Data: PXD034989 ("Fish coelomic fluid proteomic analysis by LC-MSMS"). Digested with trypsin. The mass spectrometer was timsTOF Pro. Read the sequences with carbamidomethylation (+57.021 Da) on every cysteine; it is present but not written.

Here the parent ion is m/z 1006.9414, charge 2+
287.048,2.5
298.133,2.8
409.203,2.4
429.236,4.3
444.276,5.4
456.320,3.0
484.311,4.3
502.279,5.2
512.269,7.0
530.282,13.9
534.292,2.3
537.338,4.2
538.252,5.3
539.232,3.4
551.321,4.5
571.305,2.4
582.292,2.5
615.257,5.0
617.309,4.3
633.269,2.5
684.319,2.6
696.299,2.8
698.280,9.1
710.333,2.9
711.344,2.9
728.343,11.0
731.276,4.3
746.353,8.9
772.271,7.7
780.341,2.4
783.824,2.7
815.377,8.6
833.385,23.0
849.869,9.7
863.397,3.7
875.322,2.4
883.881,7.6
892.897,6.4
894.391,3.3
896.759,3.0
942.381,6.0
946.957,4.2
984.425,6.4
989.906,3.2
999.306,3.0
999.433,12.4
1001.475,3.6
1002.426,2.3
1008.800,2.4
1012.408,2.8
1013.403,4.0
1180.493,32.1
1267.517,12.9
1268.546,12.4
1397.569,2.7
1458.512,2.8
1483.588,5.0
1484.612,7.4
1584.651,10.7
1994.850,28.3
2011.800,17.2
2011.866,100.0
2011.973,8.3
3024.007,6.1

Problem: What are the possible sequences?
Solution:
  DLSLTSESPAADQCEDFK | 0.99

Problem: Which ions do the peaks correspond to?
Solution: [(409.203, "y(3)"), (429.236, "b(4)"), (512.269, "b(5)-H2O"), (530.282, "b(5)"), (538.252, "y(4)"), (617.309, "b(6)"), (698.280, "y(5)"), (728.343, "b(7)-H2O"), (746.353, "b(7)"), (783.824, "y(14)-H2O^2"), (815.377, "b(8)-H2O"), (833.385, "b(8)"), (883.881, "y(16)-H2O^2"), (892.897, "y(16)^2"), (1001.475, "b(10)"), (1012.408, "y(8)"), (1180.493, "y(10)"), (1267.517, "y(11)"), (1483.588, "y(13)"), (1584.651, "y(14)")]

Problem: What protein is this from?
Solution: Albumin domain-containing protein (gc, A0A8K9XE32, Oncorhynchus mykiss), residues 127 to 144 (shared; other genes: 3).